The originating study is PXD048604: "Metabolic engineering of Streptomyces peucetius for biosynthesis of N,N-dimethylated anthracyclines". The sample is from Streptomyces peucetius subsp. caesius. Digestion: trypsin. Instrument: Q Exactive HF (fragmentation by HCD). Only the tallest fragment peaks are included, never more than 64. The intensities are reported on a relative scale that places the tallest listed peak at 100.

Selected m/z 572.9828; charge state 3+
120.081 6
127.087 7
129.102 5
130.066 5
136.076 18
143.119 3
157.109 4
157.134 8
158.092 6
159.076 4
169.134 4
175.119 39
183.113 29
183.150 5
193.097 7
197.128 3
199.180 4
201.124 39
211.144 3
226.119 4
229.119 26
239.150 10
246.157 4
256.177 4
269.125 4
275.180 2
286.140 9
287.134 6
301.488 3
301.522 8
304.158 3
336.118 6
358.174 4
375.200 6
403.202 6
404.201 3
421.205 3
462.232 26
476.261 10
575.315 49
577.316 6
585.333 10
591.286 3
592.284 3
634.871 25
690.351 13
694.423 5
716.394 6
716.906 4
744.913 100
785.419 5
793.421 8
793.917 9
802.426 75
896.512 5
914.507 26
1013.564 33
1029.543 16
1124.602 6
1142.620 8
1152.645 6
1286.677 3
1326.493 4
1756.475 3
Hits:
#1 LDGYVRPLLDISAER (99%)
PTMs: none
Chemical formula: C76H125N21O24
Calculated monoisotopic mass: 1715.9206 Da
Matched intensity: 75%
Cleavages seen: 12 of 14
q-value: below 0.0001
Species: Streptomyces peucetius
Precursor neutral mass: 1715.927 Da
Order not fixed by the main ion series: P7-L8, L9-D10
Labelled peaks:
Y immonium 136.076
y(1)-H2O 157.109
y(1)-NH3 158.092
internal-SA 159.076
y(1) 175.119
internal-PL-CO 183.150
a(2) 201.124
internal-PL 211.144
b(2) 229.119
internal-VR 256.177
b(3) 286.140
y(2)-NH3 287.134
y(2) 304.158
internal-DGY 336.118
y(3)-NH3 358.174
y(3) 375.200
y(4) 462.232
internal-GYVR 476.261
y(5) 575.315
y(10)²⁺ 585.333
y(11)²⁺ 634.871
y(12)²⁺ 716.394
y(13)²⁺ 744.913
y(7)-H2O 785.419
y(14)-H2O²⁺ 793.421
y(14)-NH3²⁺ 793.917
y(14)²⁺ 802.426
b(8) 914.507
y(9) 1013.564
b(10)-H2O 1124.602
b(10) 1142.620
y(10)-NH3 1152.645